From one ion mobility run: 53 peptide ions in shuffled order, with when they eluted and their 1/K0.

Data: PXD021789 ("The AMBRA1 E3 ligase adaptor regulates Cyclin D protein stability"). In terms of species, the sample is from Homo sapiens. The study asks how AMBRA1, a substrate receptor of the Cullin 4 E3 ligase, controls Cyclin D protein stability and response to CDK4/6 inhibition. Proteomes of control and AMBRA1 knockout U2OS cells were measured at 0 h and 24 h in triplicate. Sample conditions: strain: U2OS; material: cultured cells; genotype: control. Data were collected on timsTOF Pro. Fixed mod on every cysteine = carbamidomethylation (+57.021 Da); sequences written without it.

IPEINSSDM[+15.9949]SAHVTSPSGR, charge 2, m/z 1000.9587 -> 1/K0 1.151, RT 12.5 min
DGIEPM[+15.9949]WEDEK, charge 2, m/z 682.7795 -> 1/K0 0.964, RT 15.1 min
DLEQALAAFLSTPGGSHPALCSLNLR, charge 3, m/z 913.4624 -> 1/K0 1.133, RT 39.1 min
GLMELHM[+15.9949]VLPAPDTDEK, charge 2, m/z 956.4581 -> 1/K0 1.169, RT 21.3 min
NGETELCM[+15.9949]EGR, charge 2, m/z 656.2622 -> 1/K0 0.915, RT 6.1 min
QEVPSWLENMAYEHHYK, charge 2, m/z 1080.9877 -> 1/K0 1.227, RT 22.6 min
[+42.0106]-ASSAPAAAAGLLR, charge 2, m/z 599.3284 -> 1/K0 0.945, RT 44.3 min
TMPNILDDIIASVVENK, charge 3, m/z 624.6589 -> 1/K0 0.895, RT 43.3 min
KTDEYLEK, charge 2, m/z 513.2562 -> 1/K0 0.857, RT 0.6 min
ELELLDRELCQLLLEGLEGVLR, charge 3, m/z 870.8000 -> 1/K0 1.101, RT 47.0 min
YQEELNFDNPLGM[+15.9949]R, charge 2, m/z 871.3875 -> 1/K0 1.083, RT 22.0 min
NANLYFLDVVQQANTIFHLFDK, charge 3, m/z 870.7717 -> 1/K0 1.045, RT 45.8 min
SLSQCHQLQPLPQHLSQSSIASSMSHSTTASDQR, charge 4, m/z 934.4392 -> 1/K0 1.081, RT 45.9 min
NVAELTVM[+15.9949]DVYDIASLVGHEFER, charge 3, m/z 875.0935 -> 1/K0 1.083, RT 44.1 min
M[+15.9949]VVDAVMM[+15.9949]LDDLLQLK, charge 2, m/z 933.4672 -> 1/K0 1.171, RT 36.8 min
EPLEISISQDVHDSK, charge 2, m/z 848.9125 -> 1/K0 1.151, RT 17.7 min
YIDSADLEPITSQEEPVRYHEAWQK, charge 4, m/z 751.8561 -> 1/K0 0.976, RT 21.2 min
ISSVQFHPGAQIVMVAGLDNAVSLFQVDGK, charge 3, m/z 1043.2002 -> 1/K0 1.040, RT 36.3 min
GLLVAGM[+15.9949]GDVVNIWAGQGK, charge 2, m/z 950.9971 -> 1/K0 1.154, RT 27.4 min
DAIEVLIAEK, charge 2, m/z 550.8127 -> 1/K0 0.897, RT 12.6 min
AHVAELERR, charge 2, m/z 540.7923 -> 1/K0 0.881, RT 4.4 min
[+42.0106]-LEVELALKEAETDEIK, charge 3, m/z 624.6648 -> 1/K0 0.906, RT 20.3 min
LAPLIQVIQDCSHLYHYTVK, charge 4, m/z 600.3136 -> 1/K0 0.874, RT 29.0 min
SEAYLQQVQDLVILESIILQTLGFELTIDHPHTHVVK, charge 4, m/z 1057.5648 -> 1/K0 1.171, RT 46.9 min
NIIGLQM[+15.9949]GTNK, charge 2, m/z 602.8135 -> 1/K0 0.914, RT 13.0 min
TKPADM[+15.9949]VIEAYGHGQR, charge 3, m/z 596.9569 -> 1/K0 0.865, RT 11.4 min
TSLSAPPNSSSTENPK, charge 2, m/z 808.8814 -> 1/K0 1.021, RT 8.1 min
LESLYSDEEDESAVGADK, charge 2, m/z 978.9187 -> 1/K0 1.138, RT 15.5 min
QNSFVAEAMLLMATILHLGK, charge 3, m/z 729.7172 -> 1/K0 1.032, RT 47.0 min
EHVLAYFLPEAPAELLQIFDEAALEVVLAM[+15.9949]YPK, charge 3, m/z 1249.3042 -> 1/K0 1.186, RT 47.1 min
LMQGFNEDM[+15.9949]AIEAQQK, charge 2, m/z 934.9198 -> 1/K0 1.115, RT 17.0 min
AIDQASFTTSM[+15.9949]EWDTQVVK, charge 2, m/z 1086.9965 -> 1/K0 1.211, RT 22.0 min
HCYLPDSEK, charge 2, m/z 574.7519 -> 1/K0 0.877, RT 10.3 min
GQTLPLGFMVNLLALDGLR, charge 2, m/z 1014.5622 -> 1/K0 1.219, RT 44.0 min
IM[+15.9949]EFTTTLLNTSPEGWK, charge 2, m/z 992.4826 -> 1/K0 1.175, RT 26.6 min
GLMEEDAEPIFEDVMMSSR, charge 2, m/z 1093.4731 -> 1/K0 1.226, RT 32.2 min
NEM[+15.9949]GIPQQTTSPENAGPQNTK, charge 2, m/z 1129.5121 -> 1/K0 1.218, RT 10.4 min
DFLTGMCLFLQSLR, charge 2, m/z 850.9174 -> 1/K0 1.078, RT 43.4 min
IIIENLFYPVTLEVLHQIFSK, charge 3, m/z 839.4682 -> 1/K0 1.065, RT 46.9 min
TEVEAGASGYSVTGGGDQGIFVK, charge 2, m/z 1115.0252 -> 1/K0 1.216, RT 20.5 min
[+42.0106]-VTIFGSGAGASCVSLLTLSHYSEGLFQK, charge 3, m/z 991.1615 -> 1/K0 1.150, RT 47.3 min
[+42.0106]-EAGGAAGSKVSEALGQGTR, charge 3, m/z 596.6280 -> 1/K0 0.860, RT 13.1 min
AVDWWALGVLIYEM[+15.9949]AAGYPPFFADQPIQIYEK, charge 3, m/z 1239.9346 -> 1/K0 1.179, RT 47.0 min
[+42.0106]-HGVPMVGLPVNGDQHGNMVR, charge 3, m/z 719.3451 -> 1/K0 0.919, RT 25.3 min
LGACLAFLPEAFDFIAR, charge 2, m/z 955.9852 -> 1/K0 1.153, RT 40.2 min
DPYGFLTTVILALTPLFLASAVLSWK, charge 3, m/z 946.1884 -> 1/K0 1.182, RT 47.7 min
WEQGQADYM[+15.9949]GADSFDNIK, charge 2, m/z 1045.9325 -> 1/K0 1.184, RT 18.4 min
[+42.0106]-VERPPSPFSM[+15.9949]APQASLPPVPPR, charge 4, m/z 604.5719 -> 1/K0 0.865, RT 31.6 min
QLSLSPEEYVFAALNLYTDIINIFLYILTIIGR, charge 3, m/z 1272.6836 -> 1/K0 1.233, RT 47.8 min
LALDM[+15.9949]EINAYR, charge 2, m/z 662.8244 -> 1/K0 0.963, RT 19.5 min
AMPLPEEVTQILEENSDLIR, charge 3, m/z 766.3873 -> 1/K0 0.981, RT 39.2 min
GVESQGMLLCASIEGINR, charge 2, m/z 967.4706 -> 1/K0 1.151, RT 24.9 min
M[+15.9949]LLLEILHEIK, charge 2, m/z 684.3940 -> 1/K0 1.030, RT 30.4 min